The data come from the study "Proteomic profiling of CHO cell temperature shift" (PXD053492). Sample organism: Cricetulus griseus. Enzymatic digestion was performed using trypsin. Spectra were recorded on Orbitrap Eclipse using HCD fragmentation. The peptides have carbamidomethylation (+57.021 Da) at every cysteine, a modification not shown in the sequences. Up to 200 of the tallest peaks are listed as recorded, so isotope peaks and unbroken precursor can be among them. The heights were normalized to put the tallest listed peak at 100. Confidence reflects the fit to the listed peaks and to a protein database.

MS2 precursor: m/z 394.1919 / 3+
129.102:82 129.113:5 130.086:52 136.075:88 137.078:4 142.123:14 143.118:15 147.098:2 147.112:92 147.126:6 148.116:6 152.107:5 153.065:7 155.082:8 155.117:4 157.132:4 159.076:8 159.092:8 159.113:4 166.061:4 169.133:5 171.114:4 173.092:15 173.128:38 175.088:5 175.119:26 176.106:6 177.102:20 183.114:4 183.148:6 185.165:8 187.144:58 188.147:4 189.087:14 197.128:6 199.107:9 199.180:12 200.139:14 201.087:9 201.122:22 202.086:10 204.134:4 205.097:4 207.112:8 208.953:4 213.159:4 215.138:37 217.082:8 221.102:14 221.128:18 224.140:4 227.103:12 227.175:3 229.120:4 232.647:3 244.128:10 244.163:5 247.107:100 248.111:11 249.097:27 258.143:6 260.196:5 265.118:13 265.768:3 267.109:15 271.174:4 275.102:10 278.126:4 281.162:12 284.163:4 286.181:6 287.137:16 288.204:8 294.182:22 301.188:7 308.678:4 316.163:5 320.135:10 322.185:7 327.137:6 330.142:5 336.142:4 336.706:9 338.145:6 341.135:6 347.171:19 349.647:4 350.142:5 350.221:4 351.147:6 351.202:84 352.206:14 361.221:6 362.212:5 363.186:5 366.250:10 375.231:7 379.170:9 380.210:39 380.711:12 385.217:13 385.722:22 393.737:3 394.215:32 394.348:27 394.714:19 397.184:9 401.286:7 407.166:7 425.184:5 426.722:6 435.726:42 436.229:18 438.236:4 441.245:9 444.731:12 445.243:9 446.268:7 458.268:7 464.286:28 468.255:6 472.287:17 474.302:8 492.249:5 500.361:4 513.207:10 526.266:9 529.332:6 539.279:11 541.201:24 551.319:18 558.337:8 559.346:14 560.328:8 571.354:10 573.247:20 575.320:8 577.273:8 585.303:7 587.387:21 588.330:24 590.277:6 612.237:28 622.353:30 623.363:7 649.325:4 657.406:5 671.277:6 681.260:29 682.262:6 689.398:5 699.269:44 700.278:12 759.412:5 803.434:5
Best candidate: EYEHASLGFK (secure, 99%)
Modifications: none | Molecular formula: C54H77N13O17 | Calculated monoisotopic mass: 1179.5560 Da | Backbone bonds with an ion: 9 of 9 | Measured neutral mass: 1179.554 Da | Order not fixed by the main ion series: none
Annotated peaks:
147.112	y_1
136.075	Imm-Y
351.202	y_3
129.102	y_1-H2O
130.086	y_1-NH3
699.269	b_6-H2O
435.726	y_8-H2O^2+
380.210	y_7^2+
622.353	y_6
464.286	y_4
612.237	b_5-H2O
541.201	b_4-H2O
294.182	y_2
551.319	y_5
436.229	y_8-H2O^2+ 13C
352.206	y_3 13C
265.118	a_2
380.711	y_7^2+ 13C
444.731	y_8^2+
700.278	b_6-H2O 13C
320.135	int EHA-H2O
275.102	b_2-H2O
526.266	y_9^2+
148.116	y_1 13C
258.143	int SLG
176.106	y_3^2+
338.145	int EHA
759.412	y_7
350.142	b_6-H2O^2+
137.078	Imm-Y 13C
232.647	y_4^2+